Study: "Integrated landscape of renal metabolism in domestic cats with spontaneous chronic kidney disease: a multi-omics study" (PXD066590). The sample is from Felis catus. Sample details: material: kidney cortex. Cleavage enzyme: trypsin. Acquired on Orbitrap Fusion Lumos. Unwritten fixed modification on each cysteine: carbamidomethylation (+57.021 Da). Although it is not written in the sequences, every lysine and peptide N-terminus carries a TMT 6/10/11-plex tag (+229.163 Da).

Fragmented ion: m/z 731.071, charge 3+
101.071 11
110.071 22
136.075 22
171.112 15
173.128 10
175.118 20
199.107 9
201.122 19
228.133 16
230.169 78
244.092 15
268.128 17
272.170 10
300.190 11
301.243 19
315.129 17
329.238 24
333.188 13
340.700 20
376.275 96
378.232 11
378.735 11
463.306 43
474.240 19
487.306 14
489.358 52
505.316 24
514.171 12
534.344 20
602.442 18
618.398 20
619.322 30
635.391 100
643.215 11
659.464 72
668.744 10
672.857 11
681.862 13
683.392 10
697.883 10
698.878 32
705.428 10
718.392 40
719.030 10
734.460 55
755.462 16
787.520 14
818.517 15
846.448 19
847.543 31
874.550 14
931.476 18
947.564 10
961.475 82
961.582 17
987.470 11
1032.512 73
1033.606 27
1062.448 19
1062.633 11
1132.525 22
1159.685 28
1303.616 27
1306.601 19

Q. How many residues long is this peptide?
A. Its length is 17 residues.

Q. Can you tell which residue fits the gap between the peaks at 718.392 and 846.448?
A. Gap: 128.056 | Match: glutamine (Q) | Residue mass: 128.059

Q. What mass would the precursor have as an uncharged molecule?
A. Take the m/z, subtract 1.00728, multiply what remains by 3, and you get 2190.191 Da.

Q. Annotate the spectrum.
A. 376.28 -> y1 +K, 489.36 -> y2 +L, 602.44 -> y3 +L, 659.46 -> y4 +G, 787.52 -> y5 +Q, 874.55 -> y6 +S, 961.58 -> y7 +S, 1062.63 -> y8 +T, 1159.69 -> y9 +P, 619.32 -> b4, 718.39 -> b5 +V, 846.45 -> b6 +Q, 961.48 -> b7 +D, 1032.51 -> b8 +A, 315.13 -> int(QDA), 101.07 -> imm(Q), 230.17 -> tag ion

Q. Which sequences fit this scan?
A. QSSSVQDAPTSSQGLLK - very high

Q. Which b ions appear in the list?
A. b4, b5, b6, b7 and b8.

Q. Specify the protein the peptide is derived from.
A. TBC1 domain family member 9B (TBC1D9B, A0ABI7ZFV4), residues 442 to 458.

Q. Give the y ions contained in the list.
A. y1, y2, y3, y4, y5, y6, y7, y8 and y9.